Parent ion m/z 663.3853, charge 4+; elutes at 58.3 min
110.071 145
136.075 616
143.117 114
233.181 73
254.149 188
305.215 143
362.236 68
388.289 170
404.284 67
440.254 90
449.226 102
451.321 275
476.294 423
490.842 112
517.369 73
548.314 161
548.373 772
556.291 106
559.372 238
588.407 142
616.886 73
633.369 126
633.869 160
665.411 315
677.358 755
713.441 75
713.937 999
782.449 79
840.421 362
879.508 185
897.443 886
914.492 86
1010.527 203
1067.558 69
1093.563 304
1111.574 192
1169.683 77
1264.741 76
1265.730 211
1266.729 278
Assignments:
- y1, 451.321
- y2, 548.373
- y3^2, 490.842
- y4^2, 559.372
- y5^2, 616.886
- y6^2, 665.411
- y7^2, 713.937
- y7^3, 476.294
- b1, 362.236
- b2, 548.314
- b3, 677.358
- b4, 840.421
- b5, 897.443
- b6, 1010.527
- b7, 1111.574
- b7-H2O, 1093.563
- internal-PDHK(+304.21), 782.449
- internal-PPDHK(+304.21), 879.508
- immonium H, 110.071
- immonium Y, 136.075
- intact tag, 305.215
Top hit: (+304.21)-GWEYGITIPPDHK(+304.21)PK(+304.21)
Conf.: 99%
Other contenders: nothing close
PTMs: a TMTpro tag on the N-terminus, a TMTpro tag on K13 and a TMTpro tag on K15
Formula: C106[13C]21H195N23[15N]6O31
Mass error: +0.8 ppm
Explained intensity: 76%
Bonds covered: 14 of 14
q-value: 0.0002
Observed mass: 2649.512 Da

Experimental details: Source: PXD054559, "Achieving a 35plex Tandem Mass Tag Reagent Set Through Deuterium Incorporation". The sample material stems from Homo sapiens. Sample details: material: cells. Proteins were digested with trypsin. How were the ions fragmented? By HCD.